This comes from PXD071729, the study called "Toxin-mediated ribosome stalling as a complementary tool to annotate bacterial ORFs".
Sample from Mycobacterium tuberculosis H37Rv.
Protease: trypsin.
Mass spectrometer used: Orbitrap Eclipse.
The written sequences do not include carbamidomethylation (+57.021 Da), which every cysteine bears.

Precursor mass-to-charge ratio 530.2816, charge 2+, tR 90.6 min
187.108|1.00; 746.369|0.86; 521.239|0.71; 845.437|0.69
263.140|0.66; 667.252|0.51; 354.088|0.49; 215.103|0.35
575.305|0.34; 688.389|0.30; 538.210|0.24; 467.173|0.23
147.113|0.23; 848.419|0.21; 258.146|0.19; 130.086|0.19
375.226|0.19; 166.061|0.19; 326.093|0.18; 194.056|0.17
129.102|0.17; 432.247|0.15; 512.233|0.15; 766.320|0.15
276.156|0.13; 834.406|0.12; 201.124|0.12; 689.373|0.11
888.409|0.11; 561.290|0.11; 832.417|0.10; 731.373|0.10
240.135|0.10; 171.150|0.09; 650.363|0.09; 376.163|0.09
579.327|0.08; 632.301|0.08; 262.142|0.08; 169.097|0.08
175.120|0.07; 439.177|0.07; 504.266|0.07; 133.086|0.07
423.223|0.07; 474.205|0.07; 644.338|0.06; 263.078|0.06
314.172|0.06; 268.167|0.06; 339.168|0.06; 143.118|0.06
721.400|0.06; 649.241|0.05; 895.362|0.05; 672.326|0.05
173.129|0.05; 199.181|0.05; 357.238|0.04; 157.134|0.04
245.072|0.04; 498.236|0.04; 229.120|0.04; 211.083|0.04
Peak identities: 175.12 = y1+; 579.33 = y5+; 650.36 = y6+; 721.40 = y7+; 339.17 = b4+; 521.24 = b7-NH3+; 240.14 = a3+
Candidate peptides:
1. [Gln->pyro-Glu]-QVGAAAGYLAR (90%)
Modified residues: cyclisation to pyroglutamate on the N-terminus | Elemental formula: C47H74N14O14 | Theoretical neutral mass: 1058.5509 Da | Mass error: -2.1 ppm | Bond coverage: 4 of 10 | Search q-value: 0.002 | Protein: Bifunctional protein Rv2228c (Rv2228c, P9WLH5) | Position in protein: 198-208 | Organism: Mycobacterium tuberculosis | Observed mass: 1058.549 Da
Looks chimeric with: DVVGQEGLDK, 2+, precursor 530.27. Ions: 147.11 = y1+; 215.10 = b2+; 262.14 = y2+; 314.17 = b3+; 375.23 = y3+; 432.25 = y4+; 561.29 = y5+; 746.37 = y7+; 845.44 = y8+